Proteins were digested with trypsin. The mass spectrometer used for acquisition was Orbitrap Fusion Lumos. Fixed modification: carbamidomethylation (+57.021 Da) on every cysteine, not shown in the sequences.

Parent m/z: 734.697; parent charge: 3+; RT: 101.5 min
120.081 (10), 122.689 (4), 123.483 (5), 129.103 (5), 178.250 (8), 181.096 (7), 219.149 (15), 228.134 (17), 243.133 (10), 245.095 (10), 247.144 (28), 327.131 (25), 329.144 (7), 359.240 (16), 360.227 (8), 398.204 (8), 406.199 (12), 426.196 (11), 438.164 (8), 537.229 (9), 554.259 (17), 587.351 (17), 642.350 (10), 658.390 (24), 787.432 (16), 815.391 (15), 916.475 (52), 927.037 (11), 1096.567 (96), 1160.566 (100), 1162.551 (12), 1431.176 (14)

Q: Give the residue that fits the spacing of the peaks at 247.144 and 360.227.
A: Between the peaks lies a gap of 113.083, matching leucine or isoleucine (L/I), for which the residue mass is 113.084.

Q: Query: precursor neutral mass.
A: The expression (m/z − 1.00728) × 3 evaluates to 2201.069 Da.

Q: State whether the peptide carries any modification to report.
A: Yes, this peptide has oxidation on M11.

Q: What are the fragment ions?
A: 359.240: y3 +ALR | 587.351: y5 +ID | 658.390: y6 +A | 787.432: y7 +E | 916.475: y8 +E | 1160.566: y10 +PM[Oxidation] | 247.144: b2 +VF | 360.227: b3 +L | 815.391: b7 | 1096.567: y10-CH4SO | 219.149: a2 | 228.134: int VQ | 243.133: int LE | 245.095: int PM[Oxidation] | 327.131: int PND | 329.144: int NDV | 426.196: int PNDV | 554.259: int PNDVQ | 120.081: F immonium

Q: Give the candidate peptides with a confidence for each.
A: VFLEPNDVQPM[Oxidation]EEAIDALR
Certainty: almost certain, 99%
Other contenders: none close

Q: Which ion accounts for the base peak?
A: m/z 1160.566, ion y10, the last 10 residues (PMEEAIDALR), charge 1+.

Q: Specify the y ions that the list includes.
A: y3, y5, y6, y7, y8 and y10.